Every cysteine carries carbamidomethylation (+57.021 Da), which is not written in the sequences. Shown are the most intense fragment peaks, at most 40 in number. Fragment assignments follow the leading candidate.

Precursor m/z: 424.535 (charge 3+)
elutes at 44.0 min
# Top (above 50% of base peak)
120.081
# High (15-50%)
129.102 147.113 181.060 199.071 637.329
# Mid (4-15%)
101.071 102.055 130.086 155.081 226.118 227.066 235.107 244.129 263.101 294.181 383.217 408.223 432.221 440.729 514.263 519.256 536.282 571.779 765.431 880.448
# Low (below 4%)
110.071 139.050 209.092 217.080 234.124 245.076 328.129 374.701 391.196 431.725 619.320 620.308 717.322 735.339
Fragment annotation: 147.113: y1 +K, 294.181: y2 +F, 408.223: y3 +N, 536.282: y4 +Q, 637.329: y5 +T, 765.431: y6 +K, 383.217: y6^2, 880.448: y7 +D, 440.729: y7^2, 514.263: y8^2 +F, 571.779: y9^2 +D, 245.076: b2 +ED, 129.102: y1-H2O, 130.086: y1-NH3, 391.196: y3-NH3, 519.256: y4-NH3, 619.320: y5-H2O, 620.308: y5-NH3, 374.701: y6-NH3^2, 431.725: y7-H2O^2, 432.221: y7-NH3^2, 227.066: b2-H2O, 102.055: a1, 217.080: a2, 235.107: int DF-CO, 244.129: int DK, 263.101: int DF, 101.071: imm Q, 120.081: imm F
Ranked matches:
1. EDFDKTQNFK: 99%
PTMs: none
Chemical formula: C56H82N14O20
Monoisotopic mass: 1270.5830 Da
Cleavages seen: 9 of 9
Measured neutral mass: 1270.583 Da
Order taken from the database: none

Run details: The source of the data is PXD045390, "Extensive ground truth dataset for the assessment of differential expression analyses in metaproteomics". For digestion, trypsin was used. The instrument was Orbitrap Exploris 480, and the fragmentation method was HCD.